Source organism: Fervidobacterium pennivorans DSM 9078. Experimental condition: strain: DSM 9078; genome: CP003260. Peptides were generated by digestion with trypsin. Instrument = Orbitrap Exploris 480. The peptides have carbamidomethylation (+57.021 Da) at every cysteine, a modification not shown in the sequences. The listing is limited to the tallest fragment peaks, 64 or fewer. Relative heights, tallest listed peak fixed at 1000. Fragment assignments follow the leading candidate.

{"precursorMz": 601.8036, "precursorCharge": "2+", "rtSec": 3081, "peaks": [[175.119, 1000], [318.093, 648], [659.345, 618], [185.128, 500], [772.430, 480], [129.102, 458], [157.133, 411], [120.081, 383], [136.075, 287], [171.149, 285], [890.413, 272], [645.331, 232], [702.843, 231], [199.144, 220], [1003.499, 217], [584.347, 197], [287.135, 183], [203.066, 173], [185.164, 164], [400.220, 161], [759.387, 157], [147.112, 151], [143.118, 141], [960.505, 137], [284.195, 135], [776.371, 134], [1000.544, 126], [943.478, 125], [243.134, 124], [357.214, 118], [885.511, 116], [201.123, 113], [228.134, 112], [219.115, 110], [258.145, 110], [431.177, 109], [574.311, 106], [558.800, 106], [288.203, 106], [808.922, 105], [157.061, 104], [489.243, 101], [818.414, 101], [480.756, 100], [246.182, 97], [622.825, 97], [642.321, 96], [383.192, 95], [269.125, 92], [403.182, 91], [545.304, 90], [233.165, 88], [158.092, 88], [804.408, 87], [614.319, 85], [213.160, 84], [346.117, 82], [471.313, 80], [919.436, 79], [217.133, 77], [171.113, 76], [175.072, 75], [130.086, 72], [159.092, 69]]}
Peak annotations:
| m/z | ion |
|---|---|
| 158.092 | y1-NH3 |
| 175.072 | a2 |
| 175.119 | y1 |
| 203.066 | b2 |
| 288.203 | y2 |
| 318.093 | b3 |
| 400.220 | y3-NH3 |
| 403.182 | a4 |
| 431.177 | b4 |
| 545.304 | y4 |
| 642.321 | y5-NH3 |
| 659.345 | y5 |
| 772.430 | y6 |
| 885.511 | y7 |
| 1000.544 | y8 |
Peptide matches: {"SDDLINQELR": 0.99}
Modified residues: none | Molecular formula: C49H83N15O20 | Precursor error: -1.0 ppm | Matched intensity: 34% | Bond coverage: 7 of 9 | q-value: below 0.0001 | Residues the ladder does not order: S1-D2, Q7-E8